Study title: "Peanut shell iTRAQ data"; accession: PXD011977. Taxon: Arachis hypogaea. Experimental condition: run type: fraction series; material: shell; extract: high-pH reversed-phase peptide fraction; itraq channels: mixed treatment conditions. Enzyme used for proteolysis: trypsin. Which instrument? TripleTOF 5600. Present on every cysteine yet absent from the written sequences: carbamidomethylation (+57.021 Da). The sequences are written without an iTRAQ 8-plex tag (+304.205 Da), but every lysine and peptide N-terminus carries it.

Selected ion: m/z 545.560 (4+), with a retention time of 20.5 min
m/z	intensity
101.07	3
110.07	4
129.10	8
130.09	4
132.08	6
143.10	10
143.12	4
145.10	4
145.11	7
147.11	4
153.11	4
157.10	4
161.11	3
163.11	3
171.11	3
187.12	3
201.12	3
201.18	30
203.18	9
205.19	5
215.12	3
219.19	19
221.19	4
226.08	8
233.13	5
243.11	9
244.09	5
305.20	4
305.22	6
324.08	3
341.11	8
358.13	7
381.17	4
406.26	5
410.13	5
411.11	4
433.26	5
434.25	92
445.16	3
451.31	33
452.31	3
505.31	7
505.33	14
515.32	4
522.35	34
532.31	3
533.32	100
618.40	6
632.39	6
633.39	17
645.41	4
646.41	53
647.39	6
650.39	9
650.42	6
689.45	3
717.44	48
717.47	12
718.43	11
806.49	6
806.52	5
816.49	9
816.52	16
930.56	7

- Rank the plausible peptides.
  EVIAVNQDSLGVQAK 0.99

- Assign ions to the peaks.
  imm Q (101.07); int GV-CO (129.10); int AV-CO (143.12); int GV (157.10); int AV (171.11); int SL (201.12); int NQ (243.11); int QD (244.09); intact tag (305.22); int NQD (358.13); a_1 (406.26); b_1 (434.25); y_1 (451.31); y_1+i (452.31); a_2 (505.33); b_2-H2O (515.32); y_2 (522.35); b_2 (533.32); a_3 (618.40); y_3-H2O (632.39); y_3-NH3 (633.39); b_3 (646.41); y_3 (650.42); a_4 (689.45); b_4 (717.44); y_5 (806.49); b_5 (816.52); b_6 (930.56)

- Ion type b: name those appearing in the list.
  b1, b2, b3, b4, b5 and b6.

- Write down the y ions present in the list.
  y1, y2, y3 and y5.

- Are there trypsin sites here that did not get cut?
  None were missed.

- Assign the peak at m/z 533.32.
  m/z 533.32 corresponds to b_2, i.e. the first 2 residues (EV), charge 1+.